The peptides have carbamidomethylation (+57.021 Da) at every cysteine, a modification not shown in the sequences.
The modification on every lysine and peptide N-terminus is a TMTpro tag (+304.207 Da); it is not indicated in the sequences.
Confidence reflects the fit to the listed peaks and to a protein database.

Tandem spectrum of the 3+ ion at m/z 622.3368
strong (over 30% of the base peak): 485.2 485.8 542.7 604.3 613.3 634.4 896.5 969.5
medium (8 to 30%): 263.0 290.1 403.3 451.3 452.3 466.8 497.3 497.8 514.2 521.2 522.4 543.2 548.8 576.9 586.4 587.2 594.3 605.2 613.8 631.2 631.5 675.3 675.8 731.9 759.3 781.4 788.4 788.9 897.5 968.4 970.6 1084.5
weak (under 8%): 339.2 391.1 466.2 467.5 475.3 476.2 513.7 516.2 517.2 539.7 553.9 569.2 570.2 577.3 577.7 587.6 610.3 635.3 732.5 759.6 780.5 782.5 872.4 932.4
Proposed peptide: TDLFDPLQDLLDR (secure, 99%)
Modifications: only the fixed ones; Elemental formula: C77[13C]7H134N18[15N]2O27; Calculated mass: 1863.9903 Da; Matched intensity: 55%; Backbone bonds with an ion: 10 of 12; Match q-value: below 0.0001; Protein's organism: Streptomyces formicae
Fragment ions: 290.1 is y2; 403.3 is y3; 476.2 is y8-H2O^2+; 485.2 is y8^2+; 497.3 is b6^2+; 516.2 is y4; 521.2 is b2; 542.7 is y9^2+; 553.9 is b7^2+; 613.3 is y5-H2O; 631.2 is y5; 634.4 is b3; 635.3 is b3 isotope; 675.3 is b9^2+; 731.9 is b10^2+; 759.3 is y6; 781.4 is b4; 782.5 is b4 isotope; 788.4 is b11^2+; 872.4 is y7; 896.5 is b5; 897.5 is b5 isotope; 969.5 is y8; 970.6 is y8 isotope; 1084.5 is y9

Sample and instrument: The sample was obtained from Streptomyces formicae. Conditions of this sample: material: whole-cell biomass; medium: SFM agar; time: 5 days growth. The digestion used trypsin. These are CID spectra acquired on Orbitrap Eclipse. Low-resolution MS/MS; allow 0.5 m/z on fragment masses.